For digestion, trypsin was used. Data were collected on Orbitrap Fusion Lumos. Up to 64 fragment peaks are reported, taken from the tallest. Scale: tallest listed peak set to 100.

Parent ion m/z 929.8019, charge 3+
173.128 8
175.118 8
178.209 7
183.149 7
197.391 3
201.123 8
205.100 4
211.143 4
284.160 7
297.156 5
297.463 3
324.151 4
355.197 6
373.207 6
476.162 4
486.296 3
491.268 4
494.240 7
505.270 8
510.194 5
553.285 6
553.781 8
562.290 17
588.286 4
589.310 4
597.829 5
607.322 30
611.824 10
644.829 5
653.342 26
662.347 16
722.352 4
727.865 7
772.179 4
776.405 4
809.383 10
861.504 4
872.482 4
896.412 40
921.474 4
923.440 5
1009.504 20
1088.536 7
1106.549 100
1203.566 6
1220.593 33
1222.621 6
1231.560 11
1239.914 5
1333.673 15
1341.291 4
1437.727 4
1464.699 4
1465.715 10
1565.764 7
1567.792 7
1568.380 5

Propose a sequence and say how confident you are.
LSTALKEEHNVTMLNPLSSDLSTMR (99%)

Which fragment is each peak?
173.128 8 a2
175.118 8 y1
178.209 7 unknown
183.149 7 internal PL-28
197.391 3 unknown
201.123 8 b2
205.100 4 unknown
211.143 4 internal PL
284.160 7 b3-18
297.156 5 unknown
297.463 3 unknown
324.151 4 unknown
355.197 6 b4-18
373.207 6 b4
476.162 4 unknown
486.296 3 b5
491.268 4 unknown
494.240 7 y4
505.270 8 b9^2
510.194 5 internal EEHN
553.285 6 b10-18^2
553.781 8 y10^2
562.290 17 b10^2
588.286 4 unknown
589.310 4 y5-18
597.829 5 unknown
607.322 30 y5
611.824 10 b11^2
644.829 5 unknown
653.342 26 b12-18^2
662.347 16 b12^2
722.352 4 y6
727.865 7 b13^2
772.179 4 unknown
776.405 4 unknown
809.383 10 y7
861.504 4 unknown
872.482 4 b8
896.412 40 y8
921.474 4 unknown
923.440 5 unknown
1009.504 20 y9
1088.536 7 y10-18
1106.549 100 y10
1203.566 6 y11-17
1220.593 33 y11
1222.621 6 unknown
1231.560 11 unknown
1239.914 5 unknown
1333.673 15 y12
1341.291 4 unknown
1437.727 4 unknown
1464.699 4 y13
1465.715 10 unknown
1565.764 7 y14
1567.792 7 b14
1568.380 5 unknown

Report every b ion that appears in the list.
b2, b4, b5, b8, b9, b10, b11, b12, b13 and b14.

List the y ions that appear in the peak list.
y1, y4, y5, y6, y7, y8, y9, y10, y11, y12, y13 and y14.

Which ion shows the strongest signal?
Identity of m/z 1106.549: y10 - the last 10 residues (PLSSDLSTMR), charge 1+.